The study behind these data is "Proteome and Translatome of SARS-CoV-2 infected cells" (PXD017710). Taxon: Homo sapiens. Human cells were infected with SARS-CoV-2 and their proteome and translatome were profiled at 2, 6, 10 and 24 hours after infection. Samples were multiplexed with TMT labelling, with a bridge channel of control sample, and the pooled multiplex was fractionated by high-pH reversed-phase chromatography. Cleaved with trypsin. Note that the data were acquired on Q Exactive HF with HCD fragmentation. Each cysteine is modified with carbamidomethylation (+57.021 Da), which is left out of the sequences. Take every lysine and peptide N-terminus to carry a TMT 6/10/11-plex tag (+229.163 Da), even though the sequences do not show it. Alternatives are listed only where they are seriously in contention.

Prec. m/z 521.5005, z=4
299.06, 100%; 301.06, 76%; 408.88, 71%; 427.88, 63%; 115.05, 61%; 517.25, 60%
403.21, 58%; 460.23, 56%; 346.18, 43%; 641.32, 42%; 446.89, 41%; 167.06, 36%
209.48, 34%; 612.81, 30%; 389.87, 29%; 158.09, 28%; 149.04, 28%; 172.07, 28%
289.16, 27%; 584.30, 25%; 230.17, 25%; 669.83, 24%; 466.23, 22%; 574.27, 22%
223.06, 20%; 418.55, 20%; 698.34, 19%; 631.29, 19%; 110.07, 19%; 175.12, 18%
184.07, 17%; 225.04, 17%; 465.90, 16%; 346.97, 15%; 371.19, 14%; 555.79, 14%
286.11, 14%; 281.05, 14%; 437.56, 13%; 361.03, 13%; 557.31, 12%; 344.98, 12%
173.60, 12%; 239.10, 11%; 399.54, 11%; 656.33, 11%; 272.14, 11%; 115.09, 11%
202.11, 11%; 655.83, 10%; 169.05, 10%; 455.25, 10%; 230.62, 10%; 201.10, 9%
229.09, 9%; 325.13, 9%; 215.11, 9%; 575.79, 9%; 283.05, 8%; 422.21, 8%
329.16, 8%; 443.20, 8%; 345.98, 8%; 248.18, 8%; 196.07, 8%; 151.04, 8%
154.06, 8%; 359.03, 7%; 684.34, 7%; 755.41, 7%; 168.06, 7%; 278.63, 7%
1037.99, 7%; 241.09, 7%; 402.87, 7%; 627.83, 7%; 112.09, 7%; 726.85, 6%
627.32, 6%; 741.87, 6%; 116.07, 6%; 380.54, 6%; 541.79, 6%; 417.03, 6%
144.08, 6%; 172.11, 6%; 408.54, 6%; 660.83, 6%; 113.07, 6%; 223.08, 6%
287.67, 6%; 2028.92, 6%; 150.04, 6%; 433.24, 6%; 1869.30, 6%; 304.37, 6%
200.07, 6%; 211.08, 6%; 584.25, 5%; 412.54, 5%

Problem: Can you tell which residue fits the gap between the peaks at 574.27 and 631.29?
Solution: The step is 57.02; glycine (G) has residue mass 57.02 and matches it.

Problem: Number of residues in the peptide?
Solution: It contains 24 residues.

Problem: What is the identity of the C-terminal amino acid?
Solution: Arginine [R].

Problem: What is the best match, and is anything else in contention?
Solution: {"MGRPTHSGGGGGGGGGGGGGGGGR": "99%"}

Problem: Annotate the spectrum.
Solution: 110.07 [immonium H] | 112.09 [immonium R-NH3] | 115.05 [GG internal] | 158.09 [y1-NH3] | 172.07 [GGG internal] | 173.60 [y4(2+)] | 175.12 [y1] | 202.11 [y5(2+)] | 215.11 [y2-NH3] | 229.09 [GGGG internal] | 230.17 [tag ion] | 230.62 [y6(2+)] | 272.14 [y3-NH3] | 287.67 [b3(2+)] | 289.16 [y3] | 329.16 [y4-NH3] | 346.18 [y4] | 389.87 [b10(3+)] | 403.21 [y5] | 408.88 [b11(3+)] | 427.88 [b12(3+)] | 443.20 [y6-NH3] | 446.89 [b13(3+)] | 455.25 [b6(2+)] | 460.23 [y6] | 465.90 [b14(3+)] | 466.23 [b14(3+)+i] | 517.25 [y7] | 555.79 [b9(2+)] | 557.31 [b3-NH3] | 574.27 [y8] | 575.79 [b10-NH3(2+)] | 584.30 [b10(2+)] | 612.81 [b11(2+)] | 631.29 [y9] | 641.32 [b12(2+)] | 660.83 [b13-H2O(2+)] | 669.83 [b13(2+)] | 698.34 [b14(2+)] | 726.85 [b15(2+)] | 755.41 [b5-NH3]

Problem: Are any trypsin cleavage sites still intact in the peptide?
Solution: Missed cleavages: none.

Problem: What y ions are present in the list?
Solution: y1, y3, y4, y5, y6, y7, y8 and y9.

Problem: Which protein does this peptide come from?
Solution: Transformer-2 protein homolog alpha (TRA2A, Q13595), residues 209 to 232.